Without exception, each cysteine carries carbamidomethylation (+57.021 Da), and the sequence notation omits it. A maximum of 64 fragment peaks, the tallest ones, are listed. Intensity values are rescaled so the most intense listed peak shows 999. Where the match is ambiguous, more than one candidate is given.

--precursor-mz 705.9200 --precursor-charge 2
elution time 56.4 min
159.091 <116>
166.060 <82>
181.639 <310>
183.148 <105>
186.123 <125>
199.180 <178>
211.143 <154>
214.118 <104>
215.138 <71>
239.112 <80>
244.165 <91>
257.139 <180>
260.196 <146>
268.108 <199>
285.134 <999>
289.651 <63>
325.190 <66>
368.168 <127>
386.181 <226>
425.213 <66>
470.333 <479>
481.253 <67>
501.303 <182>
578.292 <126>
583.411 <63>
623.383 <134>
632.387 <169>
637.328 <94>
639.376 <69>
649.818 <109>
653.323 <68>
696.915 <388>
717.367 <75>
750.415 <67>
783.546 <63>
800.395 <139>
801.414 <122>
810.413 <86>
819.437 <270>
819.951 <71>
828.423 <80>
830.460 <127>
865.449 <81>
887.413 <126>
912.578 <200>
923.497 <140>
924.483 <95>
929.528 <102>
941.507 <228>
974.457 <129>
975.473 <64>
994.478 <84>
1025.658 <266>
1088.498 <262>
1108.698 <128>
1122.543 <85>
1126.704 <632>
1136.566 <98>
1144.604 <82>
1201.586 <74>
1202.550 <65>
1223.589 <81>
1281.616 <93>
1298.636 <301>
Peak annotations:
int. LP-CO: 183.148
int. LP: 211.143
int. TI: 215.138
a2: 257.139
y2: 260.196
b2: 285.134
b3-H2O: 368.168
b3: 386.181
y4: 470.333
b4-H2O: 481.253
y5: 583.411
y11-H2O++: 623.383
y11++: 632.387
precursor-H2O++: 696.915
b7-H2O: 810.413
b7: 828.423
y8: 912.578
b8-H2O: 923.497
b8: 941.507
y9: 1025.658
y10-H2O: 1108.698
y10: 1126.704
Candidate peptides:
1. FHTIESLLPLIK (firm)
Molecular formula: C68H111N15O17; Monoisotopic mass: 1409.8282 Da; Bonds covered: 7 of 11; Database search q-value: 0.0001; Species: Saccharomyces cerevisiae; Precursor neutral mass: 1409.825 Da
Further peaks fit a co-eluting peptide: HTEPLQLPLNSSFLDYSR, charge 3, m/z 706.36; its peaks: b2 239.112, y3 425.213, b5 578.292, y5 653.323, y6 800.395, b7 819.437, y8 974.457, y9 1088.498, y10 1201.586, y11 1298.636

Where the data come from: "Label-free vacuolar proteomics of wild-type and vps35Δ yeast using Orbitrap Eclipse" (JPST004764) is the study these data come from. Material from Saccharomyces cerevisiae was analysed. Recorded for this sample: strain: BY4741; material: isolated vacuoles; genotype: vps35 deletion; time: stationary phase. Enzymatic digestion was performed using trypsin. Instrument: Orbitrap Eclipse (fragmentation by HCD).